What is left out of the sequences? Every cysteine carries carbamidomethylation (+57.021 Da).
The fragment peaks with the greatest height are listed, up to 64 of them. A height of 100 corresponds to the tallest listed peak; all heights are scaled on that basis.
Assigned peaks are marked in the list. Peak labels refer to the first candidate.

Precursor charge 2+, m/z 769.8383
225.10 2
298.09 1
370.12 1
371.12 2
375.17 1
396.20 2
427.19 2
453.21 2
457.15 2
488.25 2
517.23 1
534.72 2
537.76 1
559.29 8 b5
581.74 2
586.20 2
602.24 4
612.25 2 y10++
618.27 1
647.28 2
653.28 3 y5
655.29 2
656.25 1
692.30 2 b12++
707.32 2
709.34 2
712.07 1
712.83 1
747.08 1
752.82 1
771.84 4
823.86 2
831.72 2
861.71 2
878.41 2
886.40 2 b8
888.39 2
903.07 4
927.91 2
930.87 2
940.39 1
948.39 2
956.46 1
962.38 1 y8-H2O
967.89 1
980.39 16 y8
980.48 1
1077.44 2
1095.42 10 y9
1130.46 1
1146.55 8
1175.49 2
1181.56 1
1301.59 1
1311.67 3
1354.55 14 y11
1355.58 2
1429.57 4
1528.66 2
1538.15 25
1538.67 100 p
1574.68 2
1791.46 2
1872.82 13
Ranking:
* AIMKDPDDHTVCH (0.99)
Modifications: only the fixed ones; Elemental formula: C63H99N19O22S2; Explained intensity: 52%; Protein match: NADH-cytochrome b5 reductase 3 (CYB5R3, P00387); Protein positions: 193-205

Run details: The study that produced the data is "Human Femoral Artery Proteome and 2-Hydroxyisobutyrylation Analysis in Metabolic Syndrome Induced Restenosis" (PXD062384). The biological source of the sample is Homo sapiens. Proteins were subjected to digestion with trypsin. Instrument: timsTOF Pro. Peaks come from MaxQuant's processed lists, in which most multiply charged fragments are given as 1+.